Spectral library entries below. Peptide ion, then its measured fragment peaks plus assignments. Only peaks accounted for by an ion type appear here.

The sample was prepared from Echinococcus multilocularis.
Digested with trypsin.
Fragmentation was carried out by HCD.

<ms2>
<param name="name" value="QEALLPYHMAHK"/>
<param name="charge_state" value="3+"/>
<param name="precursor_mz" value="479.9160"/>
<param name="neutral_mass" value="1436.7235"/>
<m_z>101.07 110.07 129.10 130.09 136.08 147.11 240.10 311.14 355.21 424.22 442.22 468.24 486.25 498.76 537.30 623.31 786.37 883.42</m_z>
<abundance>381 865 999 452 681 552 163 214 133 223 336 116 114 118 283 218 114 206</abundance>
<ann>"a1" "imm. H" "y1-H2O" "y1-NH3" "imm. Y" "y1" "b2-H2O" "b3-H2O" "y3" "b4-H2O" "y7++" "y4-H2O" "y4" "y8++" "b5-H2O" "y5" "y6" "y7"</ann>
</ms2>
Posterior probability: 99%

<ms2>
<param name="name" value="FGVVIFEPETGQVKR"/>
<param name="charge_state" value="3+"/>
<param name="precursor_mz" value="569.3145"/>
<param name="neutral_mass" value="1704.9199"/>
<m_z>120.08 129.10 157.10 171.15 175.12 177.10 185.17 199.11 199.14 205.10 213.09 213.16 227.10 231.10 233.17 249.12 256.17 261.16 277.12 304.17 375.24 403.23 448.75 457.76 513.28 587.36 817.46 914.50 1043.55</m_z>
<abundance>999 218 62 98 311 90 214 90 61 425 64 169 128 59 186 138 93 138 143 321 71 70 48 565 161 129 117 872 141</abundance>
<ann>"imm. F" "int(GV-CO)" "int(GV)" "int(VV-CO)" "y1" "a2" "int(VI-CO)" "int(EP-CO)" "int(VV)" "b2" "int(ET-H2O)" "int(VI)" "int(EP)" "int(ET)" "int(IF-CO)" "int(FE-CO)" "int(GVV)" "int(IF)" "int(FE)" "b3" "a4" "b4" "y8-H2O++" "y8++" "y9-H2O++" "y5" "y7" "y8" "y9"</ann>
</ms2>
Posterior probability: 99%

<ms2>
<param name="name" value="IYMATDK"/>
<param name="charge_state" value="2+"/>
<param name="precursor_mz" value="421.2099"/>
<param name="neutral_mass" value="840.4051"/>
<m_z>74.06 84.08 86.10 104.05 129.10 130.09 136.08 147.11 175.09 203.08 244.13 249.16 262.14 267.12 277.15 295.11 363.19 416.21 419.16 434.23 565.27 728.33</m_z>
<abundance>72 226 999 83 305 97 581 201 32 58 34 269 112 53 70 34 152 23 32 117 188 59</abundance>
<ann>"imm. T" "imm. K-NH3" "imm. L/I" "imm. M" "y1-H2O" "y1-NH3" "imm. Y" "y1" "int(MA-CO)" "int(MA)" "y2-H2O" "a2" "y2" "int(YM-CO)" "b2" "int(YM)" "y3" "y4-H2O" "int(MATD)" "y4" "y5" "y6"</ann>
</ms2>
Posterior probability: 99%